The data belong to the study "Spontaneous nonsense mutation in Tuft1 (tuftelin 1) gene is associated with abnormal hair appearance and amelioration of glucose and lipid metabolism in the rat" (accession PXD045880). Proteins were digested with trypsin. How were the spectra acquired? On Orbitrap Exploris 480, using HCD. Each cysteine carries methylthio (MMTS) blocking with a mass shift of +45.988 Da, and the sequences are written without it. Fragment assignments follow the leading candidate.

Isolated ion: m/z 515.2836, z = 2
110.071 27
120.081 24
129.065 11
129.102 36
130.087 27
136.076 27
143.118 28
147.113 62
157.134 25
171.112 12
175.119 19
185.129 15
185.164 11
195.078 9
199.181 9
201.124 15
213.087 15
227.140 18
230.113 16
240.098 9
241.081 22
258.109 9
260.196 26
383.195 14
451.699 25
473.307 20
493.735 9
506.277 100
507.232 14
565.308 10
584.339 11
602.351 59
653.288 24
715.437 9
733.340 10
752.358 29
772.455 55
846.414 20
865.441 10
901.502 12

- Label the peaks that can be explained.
  129.102 y1-H2O, 130.087 y1-NH3, 143.118 int GL-CO, 147.113 y1, 171.112 int GL, 230.113 a2, 240.098 b2-H2O, 241.081 b2-NH3, 258.109 b2, 260.196 y2, 473.307 y4, 506.277 prec-H2O++, 584.339 y5-H2O, 602.351 y5, 653.288 b6-H2O, 715.437 y6, 752.358 b7-H2O, 772.455 y7, 865.441 b8-H2O, 901.502 y8

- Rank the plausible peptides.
  QEGLENVLK
Confidence in the match: secure